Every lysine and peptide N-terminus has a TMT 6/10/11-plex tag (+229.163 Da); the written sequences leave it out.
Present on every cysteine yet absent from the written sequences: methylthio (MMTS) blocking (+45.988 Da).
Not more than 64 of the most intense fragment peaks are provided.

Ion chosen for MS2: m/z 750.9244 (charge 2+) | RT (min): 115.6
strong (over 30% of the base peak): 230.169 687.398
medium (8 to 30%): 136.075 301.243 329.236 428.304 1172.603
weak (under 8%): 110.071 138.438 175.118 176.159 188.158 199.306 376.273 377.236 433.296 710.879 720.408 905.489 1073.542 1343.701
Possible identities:
1) VVYENAYGK, probability 99%
Modified residues: only the fixed ones
Calculated monoisotopic mass: 1499.8390 Da
Precursor error: -3.1 ppm
Explained intensity: 73%
Backbone bonds with an ion: 6 of 8
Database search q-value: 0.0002
Species: Rattus norvegicus
Fragment assignments:
y1	376.273
y2	433.296
y7	1073.542
y8	1172.603
b1	329.236
b2	428.304
b4	720.408
b6	905.489
a1	301.243
immonium Y	136.075
cleaved tag	230.169

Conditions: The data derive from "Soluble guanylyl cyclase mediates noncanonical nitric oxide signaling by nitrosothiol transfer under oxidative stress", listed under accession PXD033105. Species in the dataset: Mus musculus and Rattus norvegicus. The peptides result from digestion with trypsin. Mass spectrometer: Q Exactive HF.